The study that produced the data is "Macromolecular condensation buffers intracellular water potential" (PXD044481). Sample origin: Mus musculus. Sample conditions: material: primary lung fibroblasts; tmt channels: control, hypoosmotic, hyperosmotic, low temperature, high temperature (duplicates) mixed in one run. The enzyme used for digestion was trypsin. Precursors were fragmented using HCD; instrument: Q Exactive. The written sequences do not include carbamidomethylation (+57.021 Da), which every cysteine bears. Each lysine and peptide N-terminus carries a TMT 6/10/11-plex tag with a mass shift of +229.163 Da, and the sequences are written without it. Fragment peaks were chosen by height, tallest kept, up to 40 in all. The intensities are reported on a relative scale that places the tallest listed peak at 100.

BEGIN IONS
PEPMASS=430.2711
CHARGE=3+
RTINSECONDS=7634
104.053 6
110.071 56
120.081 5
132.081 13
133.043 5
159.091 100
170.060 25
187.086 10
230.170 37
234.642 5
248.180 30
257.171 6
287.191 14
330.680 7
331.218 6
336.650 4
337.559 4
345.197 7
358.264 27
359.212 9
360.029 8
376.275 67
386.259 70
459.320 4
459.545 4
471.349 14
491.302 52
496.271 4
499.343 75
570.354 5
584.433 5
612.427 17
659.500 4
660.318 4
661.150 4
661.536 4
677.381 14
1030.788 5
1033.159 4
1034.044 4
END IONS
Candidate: GVLLWDK [very strong, 99%]
Modified residues: only the fixed ones; Calculated mass: 1287.7957 Da; Error: -3.2 ppm; Bond coverage: 6 of 6; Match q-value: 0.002; Neutral mass: 1287.791 Da
Marked peaks: 159.091 -> imm. W | 230.170 -> cleaved tag | 287.191 -> b1 | 330.680 -> y3-17^2 | 358.264 -> a2 | 376.275 -> y1 | 386.259 -> b2 | 471.349 -> a3 | 491.302 -> y2 | 499.343 -> b3 | 584.433 -> a4 | 612.427 -> b4 | 677.381 -> y3